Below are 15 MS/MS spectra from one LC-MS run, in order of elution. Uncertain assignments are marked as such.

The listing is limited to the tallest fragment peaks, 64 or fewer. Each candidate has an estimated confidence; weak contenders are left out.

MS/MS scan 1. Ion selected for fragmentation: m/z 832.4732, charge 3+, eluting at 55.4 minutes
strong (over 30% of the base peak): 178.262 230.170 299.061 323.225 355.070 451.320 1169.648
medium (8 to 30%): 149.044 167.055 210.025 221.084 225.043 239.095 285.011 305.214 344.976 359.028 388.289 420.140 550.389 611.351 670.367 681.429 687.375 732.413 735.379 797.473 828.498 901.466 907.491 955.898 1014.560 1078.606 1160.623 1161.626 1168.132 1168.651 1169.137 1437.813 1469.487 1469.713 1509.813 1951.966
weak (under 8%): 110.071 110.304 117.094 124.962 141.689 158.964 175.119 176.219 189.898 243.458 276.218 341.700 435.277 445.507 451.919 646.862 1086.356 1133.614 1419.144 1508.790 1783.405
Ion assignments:
- y1, 451.32
- y2, 550.39
- y3, 681.43
- y4, 828.50
- y6, 1014.56
- y7, 1161.63
- y8 2+, 797.47
- b4, 687.38
- b6, 901.47
- b11 2+, 907.49
- b8-NH3 2+, 732.41
- imm H, 110.07
- intact tag, 305.21
Hits: {"[TMTpro]-TSGHVDK[TMTpro]FADFMVK[TMTpro] via the M+1 peak": "99%"}
Calculated mass: 2493.3872 Da
Share of listed intensity explained: 21%
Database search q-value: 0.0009
Neutral mass: 2494.398 Da (M+1 peak)

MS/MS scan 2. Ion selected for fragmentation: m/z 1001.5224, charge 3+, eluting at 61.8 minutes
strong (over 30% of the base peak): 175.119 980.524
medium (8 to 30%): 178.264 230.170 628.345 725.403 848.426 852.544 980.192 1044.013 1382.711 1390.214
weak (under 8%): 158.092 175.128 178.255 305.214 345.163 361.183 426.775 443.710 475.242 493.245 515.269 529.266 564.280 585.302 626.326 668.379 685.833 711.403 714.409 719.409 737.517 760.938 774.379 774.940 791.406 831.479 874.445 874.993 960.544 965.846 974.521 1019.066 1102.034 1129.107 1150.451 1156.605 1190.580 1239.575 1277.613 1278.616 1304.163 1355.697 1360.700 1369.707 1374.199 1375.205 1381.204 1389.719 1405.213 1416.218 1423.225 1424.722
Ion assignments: no ion series assigned
Hits: no reliable match
Neutral mass: 3001.545 Da

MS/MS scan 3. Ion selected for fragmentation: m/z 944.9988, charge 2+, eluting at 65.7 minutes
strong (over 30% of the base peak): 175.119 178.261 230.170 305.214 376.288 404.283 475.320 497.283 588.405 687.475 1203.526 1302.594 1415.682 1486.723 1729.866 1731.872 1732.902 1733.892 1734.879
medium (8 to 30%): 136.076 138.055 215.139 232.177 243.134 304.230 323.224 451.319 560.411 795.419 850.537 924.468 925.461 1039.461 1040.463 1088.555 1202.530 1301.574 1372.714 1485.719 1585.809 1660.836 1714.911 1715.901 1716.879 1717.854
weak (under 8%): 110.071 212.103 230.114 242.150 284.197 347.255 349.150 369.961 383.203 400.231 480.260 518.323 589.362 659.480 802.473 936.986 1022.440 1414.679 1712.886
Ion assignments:
- y1, 175.12
- y4, 400.23
- y5, 497.28
- y10, 1039.46
- y11, 1202.53
- y13, 1414.68
- y14, 1485.72
- b1, 404.28
- b2, 475.32
- b3, 588.41
- b4, 687.48
- b5, 850.54
- y4-NH3, 383.20
- y5-NH3, 480.26
- y10-NH3, 1022.44
- a1, 376.29
- a3, 560.41
- a4, 659.48
- internal-ALV, 284.20
- internal-YGQ, 349.15
- imm Y, 136.08
- intact tag, 305.21
- y10 isotope, 1040.46
Hits: {"[TMTpro]-VALVYGQMN[Ammonia-loss]EPPGAR": "45%", "[TMTpro]-VALVYGQ[Ammonia-loss]MNEPPGAR": "25%"}
Localization is not certain.
Neutral mass: 1887.983 Da

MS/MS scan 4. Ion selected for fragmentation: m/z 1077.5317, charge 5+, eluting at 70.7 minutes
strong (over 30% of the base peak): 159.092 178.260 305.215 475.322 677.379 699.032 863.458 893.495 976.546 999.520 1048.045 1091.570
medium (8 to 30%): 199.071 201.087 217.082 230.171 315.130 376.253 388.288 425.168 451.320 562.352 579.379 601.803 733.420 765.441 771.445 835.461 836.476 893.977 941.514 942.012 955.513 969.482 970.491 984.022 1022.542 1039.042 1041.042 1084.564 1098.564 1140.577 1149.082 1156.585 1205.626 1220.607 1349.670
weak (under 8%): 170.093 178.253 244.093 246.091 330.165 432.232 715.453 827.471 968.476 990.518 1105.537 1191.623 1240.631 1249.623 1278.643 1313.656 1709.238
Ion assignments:
- y1, 451.32
- y2, 579.38
- y4, 765.44
- y5, 836.48
- y6, 893.50
- y7, 1022.54
- y9 2+, 771.45
- y13 2+, 999.52
- y14 2+, 1048.05
- y14 3+, 699.03
- y15 2+, 1098.56
- b1, 376.25
- b2, 475.32
- b3, 562.35
- b4, 677.38
- b5, 863.46
- b6, 976.55
- b7, 1091.57
- b8, 1220.61
- b11 2+, 955.51
- b12 2+, 984.02
- b13 2+, 1041.04
- b14 2+, 1084.56
- b15 2+, 1149.08
- b16 2+, 1205.63
- b18 2+, 1313.66
- y13-H2O 2+, 990.52
- y14-H2O 2+, 1039.04
- b15-NH3 2+, 1140.58
- b17-NH3 2+, 1240.63
- a5, 835.46
- internal-SE-H2O, 199.07
- internal-EA, 201.09
- internal-SE, 217.08
- internal-EN, 244.09
- internal-NM, 246.09
- internal-AEN, 315.13
- internal-SEL, 330.17
- internal-PPDD, 425.17
- internal-EK[TMTpro]GN, 733.42
- imm W, 159.09
- intact tag, 305.22
Hits: {"[TMTpro]-AVSDWIDEQEK[TMTpro]GNSELSEAENMDTPPDDESK[TMTpro]EGAGEQK[TMTpro] via the M+2 peak": "80%", "[TMTpro]-AVSDWIDEQEK[TMTpro]GNSELSEAEN[Deamidated]MDTPPDDESK[TMTpro]EGAGEQK[TMTpro] via the M+1 peak": "20%"}
Either deamidation, or the instrument picked a heavier isotope.
Neutral mass: 5382.622 Da (M+2 peak)

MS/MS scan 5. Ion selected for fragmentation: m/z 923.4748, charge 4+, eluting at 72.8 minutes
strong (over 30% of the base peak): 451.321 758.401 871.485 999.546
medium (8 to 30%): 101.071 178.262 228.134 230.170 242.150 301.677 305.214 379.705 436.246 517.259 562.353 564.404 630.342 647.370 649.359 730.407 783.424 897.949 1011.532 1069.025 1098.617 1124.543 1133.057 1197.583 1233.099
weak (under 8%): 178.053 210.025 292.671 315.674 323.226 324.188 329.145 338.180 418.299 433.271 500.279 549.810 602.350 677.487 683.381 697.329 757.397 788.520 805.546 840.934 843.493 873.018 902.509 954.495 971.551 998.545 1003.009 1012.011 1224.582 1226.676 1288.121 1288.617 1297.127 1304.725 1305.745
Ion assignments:
- y1, 451.32
- y2, 564.40
- y3, 677.49
- y4, 805.55
- y8 2+, 683.38
- y10 2+, 783.42
- y11 2+, 840.93
- y12 2+, 897.95
- y13 2+, 954.50
- y15 2+, 1069.03
- y16 2+, 1133.06
- y17 2+, 1197.58
- y18 2+, 1233.10
- y19 2+, 1297.13
- b2, 517.26
- b3, 630.34
- b4, 758.40
- b5, 871.49
- b6, 999.55
- b7, 1098.62
- b8, 1226.68
- y4-NH3, 788.52
- y14-NH3 2+, 1003.01
- y16-NH3 2+, 1124.54
- y18-NH3 2+, 1224.58
- y19-H2O 2+, 1288.12
- y19-NH3 2+, 1288.62
- a3, 602.35
- a4, 730.41
- a5, 843.49
- a6, 971.55
- internal-QV, 228.13
- internal-LQ, 242.15
- internal-QAE, 329.15
- imm Q, 101.07
- intact tag, 305.21
Hits: {"[TMTpro]-N[Ammonia-loss]DLQLQVQAEQDNLNDAEERC[Carbamidomethyl]DQLIK[TMTpro]": "70%"}
Neutral mass: 3689.870 Da

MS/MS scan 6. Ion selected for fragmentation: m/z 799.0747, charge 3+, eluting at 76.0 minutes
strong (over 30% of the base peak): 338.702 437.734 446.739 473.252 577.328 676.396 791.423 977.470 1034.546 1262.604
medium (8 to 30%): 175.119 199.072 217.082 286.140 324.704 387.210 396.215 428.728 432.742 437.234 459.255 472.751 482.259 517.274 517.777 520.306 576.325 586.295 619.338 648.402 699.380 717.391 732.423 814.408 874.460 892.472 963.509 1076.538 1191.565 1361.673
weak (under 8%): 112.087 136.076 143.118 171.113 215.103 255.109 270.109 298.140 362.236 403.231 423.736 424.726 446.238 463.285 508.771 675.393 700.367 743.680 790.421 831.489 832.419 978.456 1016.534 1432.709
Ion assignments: no ion series assigned
Hits: no confident match
Neutral mass: 2394.202 Da

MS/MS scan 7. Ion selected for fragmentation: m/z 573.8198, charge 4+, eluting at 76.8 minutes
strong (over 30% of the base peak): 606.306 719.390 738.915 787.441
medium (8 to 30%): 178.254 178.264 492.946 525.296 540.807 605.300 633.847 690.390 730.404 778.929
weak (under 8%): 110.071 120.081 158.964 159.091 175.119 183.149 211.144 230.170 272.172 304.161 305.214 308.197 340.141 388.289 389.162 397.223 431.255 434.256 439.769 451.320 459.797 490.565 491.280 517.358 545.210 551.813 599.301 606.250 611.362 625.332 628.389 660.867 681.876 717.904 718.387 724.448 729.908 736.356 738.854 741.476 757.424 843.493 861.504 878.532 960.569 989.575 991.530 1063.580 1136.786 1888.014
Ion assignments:
- y1, 175.12
- y2, 272.17
- y5, 628.39
- y6, 741.48
- y7, 878.53
- y7 2+, 439.77
- y8 2+, 540.81
- y9 2+, 633.85
- y10 2+, 690.39
- y11 2+, 738.92
- y11 3+, 492.95
- y12 2+, 787.44
- y12 3+, 525.30
- b1, 434.26
- b2, 491.28
- b3, 606.31
- b4, 719.39
- y5-NH3, 611.36
- y6-NH3, 724.45
- y7-NH3, 861.50
- y7-NH3 2+, 431.26
- y8-NH3, 1063.58
- y9-NH3 2+, 625.33
- y10-NH3 2+, 681.88
- y11-H2O 2+, 729.91
- y11-NH3 2+, 730.40
- y12-NH3 2+, 778.93
- internal-LP-CO, 183.15
- internal-LP, 211.14
- internal-LPP, 308.20
- internal-W[Oxidation]H, 340.14
- internal-WW[Oxidation], 389.16
- internal-PLW, 397.22
- internal-PLWW[Oxidation], 599.30
- internal-PLWW[Oxidation]H, 736.36
- imm H, 110.07
- imm W, 159.09
- intact tag, 305.21
Hits: {"[TMTpro]-EGDLPPLWW[Oxidation]HIVTRPR": "90%"}
Calculated mass: 2291.2500 Da
Share of listed intensity explained: 81%
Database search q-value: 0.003
Neutral mass: 2291.250 Da

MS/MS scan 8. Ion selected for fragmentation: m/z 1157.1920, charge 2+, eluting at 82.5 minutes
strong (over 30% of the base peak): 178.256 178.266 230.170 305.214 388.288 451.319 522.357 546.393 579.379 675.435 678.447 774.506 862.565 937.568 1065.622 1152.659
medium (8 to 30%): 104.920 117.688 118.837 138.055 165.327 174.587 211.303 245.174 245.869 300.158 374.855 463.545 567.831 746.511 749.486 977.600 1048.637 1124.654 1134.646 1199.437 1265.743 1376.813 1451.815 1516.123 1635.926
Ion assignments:
- y1, 451.32
- y2, 522.36
- y3, 579.38
- y4, 678.45
- y5, 749.49
- y6, 862.57
- y7, 977.60
- y8, 1048.64
- y11, 1376.81
- b2, 546.39
- b3, 675.44
- b4, 774.51
- b5, 937.57
- b6, 1065.62
- b7, 1152.66
- b8, 1265.74
- b10, 1451.82
- b12, 1635.93
- b7-H2O, 1134.65
- a4, 746.51
- internal-IAD, 300.16
- intact tag, 305.21
Hits: {"K[TMTpro]LEVYQSIADLAVGAK[TMTpro]": "99%"}
Calculated mass: 2312.3601 Da
Share of listed intensity explained: 64%
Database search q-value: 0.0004
Neutral mass: 2312.369 Da

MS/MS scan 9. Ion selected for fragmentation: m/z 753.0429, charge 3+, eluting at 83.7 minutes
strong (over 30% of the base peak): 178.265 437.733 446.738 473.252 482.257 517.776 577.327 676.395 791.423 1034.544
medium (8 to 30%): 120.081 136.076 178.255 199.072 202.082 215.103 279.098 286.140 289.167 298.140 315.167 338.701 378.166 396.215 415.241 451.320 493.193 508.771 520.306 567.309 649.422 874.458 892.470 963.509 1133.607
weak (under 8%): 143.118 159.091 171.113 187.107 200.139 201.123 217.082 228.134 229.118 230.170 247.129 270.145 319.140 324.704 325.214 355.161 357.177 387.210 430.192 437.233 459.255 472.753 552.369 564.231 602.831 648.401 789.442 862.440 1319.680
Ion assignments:
- y2, 247.13
- b3, 520.31
- b4, 577.33
- b5, 676.40
- b6, 791.42
- b7, 892.47
- b8, 963.51
- b9, 1034.54
- b10, 1133.61
- b12, 1319.68
- y2-H2O, 229.12
- y4-H2O, 430.19
- b7-H2O, 874.46
- a5, 648.40
- internal-VAD, 286.14
- internal-ISN, 315.17
- internal-AVAD, 357.18
- internal-DVY, 378.17
- internal-DVYD, 493.19
- imm Y, 136.08
Hits: {"[TMTpro]-GTGGVDTAAVADVYDISNID": "99%"}
Calculated mass: 2256.1082 Da
Share of listed intensity explained: 35%
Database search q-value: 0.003
Neutral mass: 2256.107 Da

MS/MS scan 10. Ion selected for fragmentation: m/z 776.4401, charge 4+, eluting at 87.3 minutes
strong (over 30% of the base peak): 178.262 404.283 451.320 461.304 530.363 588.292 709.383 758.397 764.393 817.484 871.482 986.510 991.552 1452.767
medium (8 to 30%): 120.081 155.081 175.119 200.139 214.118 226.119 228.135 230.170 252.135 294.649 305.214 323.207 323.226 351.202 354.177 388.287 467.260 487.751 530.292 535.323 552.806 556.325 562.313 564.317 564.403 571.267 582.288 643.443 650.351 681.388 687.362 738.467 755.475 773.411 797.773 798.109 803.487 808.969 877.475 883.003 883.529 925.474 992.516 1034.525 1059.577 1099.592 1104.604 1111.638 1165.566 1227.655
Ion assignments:
- y1, 175.12
- y5, 588.29
- y5 2+, 294.65
- y6, 687.36
- y7, 758.40
- y8, 871.48
- y9, 986.51
- y10, 1099.59
- y11, 1227.66
- b1, 404.28
- b2, 535.32
- b3, 650.35
- b4, 764.39
- b5, 877.48
- b7, 1104.60
- b9 2+, 817.48
- y5-NH3, 571.27
- b9-NH3 2+, 808.97
- internal-NL-CO, 200.14
- internal-NL, 228.14
- internal-PK[TMTpro], 530.36
- internal-LPK[TMTpro], 643.44
- intact tag, 305.21
Hits: {"[TMTpro]-VMDNLNLPK[TMTpro]P[Oxidation]QQIDIAVPANMR via the M+1 peak": "50%", "[TMTpro]-VMDNLNLP[Oxidation]K[TMTpro]PQQIDIAVPANMR via the M+1 peak": "40%"}
Localization is not certain.
Neutral mass: 3101.731 Da (M+1 peak)

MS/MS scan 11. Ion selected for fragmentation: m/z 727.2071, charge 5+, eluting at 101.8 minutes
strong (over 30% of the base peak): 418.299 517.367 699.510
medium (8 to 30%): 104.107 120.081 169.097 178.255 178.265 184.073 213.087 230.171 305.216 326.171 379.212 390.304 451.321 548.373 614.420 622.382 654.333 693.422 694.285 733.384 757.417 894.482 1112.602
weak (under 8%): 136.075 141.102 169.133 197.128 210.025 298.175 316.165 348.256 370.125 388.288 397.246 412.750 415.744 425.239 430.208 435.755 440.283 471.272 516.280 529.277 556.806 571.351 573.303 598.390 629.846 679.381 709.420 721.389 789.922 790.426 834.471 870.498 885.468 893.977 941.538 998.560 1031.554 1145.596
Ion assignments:
- y1, 451.32
- y3, 622.38
- y4, 693.42
- y5 2+, 415.74
- y8, 1031.55
- y8 2+, 516.28
- y9, 1145.60
- y9 2+, 573.30
- y10 2+, 629.85
- y11 2+, 679.38
- y15 2+, 893.98
- b2, 571.35
- b4, 757.42
- b4 2+, 379.21
- b5, 870.50
- b5 2+, 435.76
- b6, 941.54
- b6 2+, 471.27
- b7, 998.56
- b8, 1112.60
- b8 2+, 556.81
- y15-NH3 2+, 885.47
- b10-NH3 2+, 654.33
- internal-PAF, 316.17
- internal-PDL, 326.17
- internal-PDLV, 425.24
- internal-PAFN, 430.21
- internal-PAFNV, 529.28
- imm F, 120.08
- intact tag, 305.22
Hits: {"[TMTpro]-H[Oxidation]IADLAGNPDLVLPVPAFNVINGGSHAGNK[TMTpro]": "70%"}
Neutral mass: 3630.999 Da

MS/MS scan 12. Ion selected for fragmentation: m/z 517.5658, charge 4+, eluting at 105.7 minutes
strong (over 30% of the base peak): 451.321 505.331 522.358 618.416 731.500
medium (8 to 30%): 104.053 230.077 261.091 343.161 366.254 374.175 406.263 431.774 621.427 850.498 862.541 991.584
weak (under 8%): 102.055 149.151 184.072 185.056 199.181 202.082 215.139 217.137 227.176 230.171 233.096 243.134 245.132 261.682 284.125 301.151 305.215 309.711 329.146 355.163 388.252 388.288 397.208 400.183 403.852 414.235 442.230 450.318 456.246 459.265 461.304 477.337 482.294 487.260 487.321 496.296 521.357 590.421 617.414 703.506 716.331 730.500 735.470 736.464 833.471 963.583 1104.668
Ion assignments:
- y1, 451.32
- y2, 522.36
- y2 2+, 261.68
- y3, 621.43
- y4, 735.47
- y5, 850.50
- y6, 963.58
- y6 2+, 482.29
- b1, 406.26
- b2, 505.33
- b3, 618.42
- b4, 731.50
- b5, 862.54
- b6, 991.58
- b7, 1104.67
- y5-NH3, 833.47
- b2-H2O, 487.32
- a2, 477.34
- a3, 590.42
- a4, 703.51
- internal-LI-CO, 199.18
- internal-N[Deamidated]N-CO, 202.08
- internal-EL-CO, 215.14
- internal-IM-CO, 217.14
- internal-LI, 227.18
- internal-N[Deamidated]N, 230.08
- internal-ME-CO, 233.10
- internal-EL, 243.13
- internal-IM, 245.13
- internal-ME, 261.09
- internal-N[Deamidated]NV, 329.15
- internal-IN[Deamidated]N, 343.16
- internal-IME, 374.18
- internal-N[Deamidated]NVA, 400.18
- internal-IN[Deamidated]NV, 442.23
- internal-LIN[Deamidated]N, 456.25
- internal-LIME, 487.26
- imm E, 102.06
- imm M, 104.05
- intact tag, 305.22
Hits: {"[TMTpro]-TVLIMELIN[Deamidated]NVAK[TMTpro]": "70%", "[TMTpro]-TVLIMELINN[Deamidated]VAK[TMTpro]": "30%"}
Localization is not certain.
Neutral mass: 2066.234 Da

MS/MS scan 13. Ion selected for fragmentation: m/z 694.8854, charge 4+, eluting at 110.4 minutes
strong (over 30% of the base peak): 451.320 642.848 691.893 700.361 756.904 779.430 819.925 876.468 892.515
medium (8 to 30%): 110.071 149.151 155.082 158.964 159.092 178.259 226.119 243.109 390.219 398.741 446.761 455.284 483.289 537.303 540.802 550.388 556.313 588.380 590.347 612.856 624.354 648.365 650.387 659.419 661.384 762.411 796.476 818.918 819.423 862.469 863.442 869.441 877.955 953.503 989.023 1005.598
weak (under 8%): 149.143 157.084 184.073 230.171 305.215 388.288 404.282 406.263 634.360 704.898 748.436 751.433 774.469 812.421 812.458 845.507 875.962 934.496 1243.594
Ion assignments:
- y1, 451.32
- y2, 550.39
- y6 2+, 483.29
- y7 2+, 540.80
- y9 2+, 642.85
- y10 2+, 700.36
- y11 2+, 756.90
- y13 2+, 877.96
- y14 2+, 934.50
- b1, 406.26
- y12-NH3 2+, 812.42
- y13-NH3 2+, 869.44
- intact tag, 305.22
Hits: {"[TMTpro]-TM[Oxidation]LELLNQLDGFDSRGDVK[TMTpro] via the M+1 peak": "90%"}
Calculated mass: 2774.4770 Da
Share of listed intensity explained: 27%
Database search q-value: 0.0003
Neutral mass: 2775.512 Da (M+1 peak)

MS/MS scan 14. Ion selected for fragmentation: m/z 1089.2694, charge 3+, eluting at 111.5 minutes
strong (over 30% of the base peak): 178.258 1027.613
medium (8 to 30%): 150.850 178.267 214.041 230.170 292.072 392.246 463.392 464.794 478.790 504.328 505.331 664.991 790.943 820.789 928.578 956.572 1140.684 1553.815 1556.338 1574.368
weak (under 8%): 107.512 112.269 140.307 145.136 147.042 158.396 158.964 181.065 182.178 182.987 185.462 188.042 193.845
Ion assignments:
- y6 2+, 504.33
- y11 2+, 790.94
- b1, 392.25
- b2, 505.33
- b6, 956.57
- b7, 1027.61
- b8, 1140.68
- a6, 928.58
Hits: {"[TMTpro]-SLQD[Dehydrated]IIAILGMDELSEEDK[TMTpro]LTVSR": "35%"}
Neutral mass: 3264.786 Da

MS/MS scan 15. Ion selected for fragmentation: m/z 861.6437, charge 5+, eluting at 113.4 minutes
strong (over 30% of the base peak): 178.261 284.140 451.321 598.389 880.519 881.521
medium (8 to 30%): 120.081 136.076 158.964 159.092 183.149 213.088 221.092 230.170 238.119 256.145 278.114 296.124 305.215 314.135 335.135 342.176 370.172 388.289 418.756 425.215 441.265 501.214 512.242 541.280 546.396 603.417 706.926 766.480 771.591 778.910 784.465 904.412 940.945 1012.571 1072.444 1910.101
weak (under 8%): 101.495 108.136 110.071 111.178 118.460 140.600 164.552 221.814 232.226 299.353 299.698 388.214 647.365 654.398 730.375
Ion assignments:
- y1, 451.32
- y2, 598.39
- y2 2+, 299.70
- y3, 784.47
- y4, 881.52
- y4 2+, 441.27
- y5, 1012.57
- b2, 546.40
- b3, 603.42
- b4, 766.48
- b5, 880.52
- internal-PD, 213.09
- internal-GY, 221.09
- internal-PW-CO, 256.15
- internal-YN, 278.11
- internal-PW, 284.14
- internal-PDT-H2O, 296.12
- internal-PDT, 314.14
- internal-GYN, 335.14
- internal-PSAN, 370.17
- internal-PSANM, 501.21
- internal-PISGW, 541.28
- imm F, 120.08
- imm Y, 136.08
- imm W, 159.09
- intact tag, 305.22
Hits: {"K[TMTpro]IGYNPDTVAFVPISGWNGDNMLEPSANMPWFK[TMTpro]": "80%", "[TMTpro]-KIGYNPDTVAFVPISGWNGDNMLEPSANMPWFK[TMTpro]": "10%"}
Localization is not certain.
Neutral mass: 4303.182 Da

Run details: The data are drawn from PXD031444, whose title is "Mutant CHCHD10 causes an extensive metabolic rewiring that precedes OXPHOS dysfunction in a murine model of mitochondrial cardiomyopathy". This sample is of Mus musculus origin. Experimental condition: material: heart. Enzymatic digestion was performed using trypsin. Run on Orbitrap Fusion Lumos, fragmented with HCD.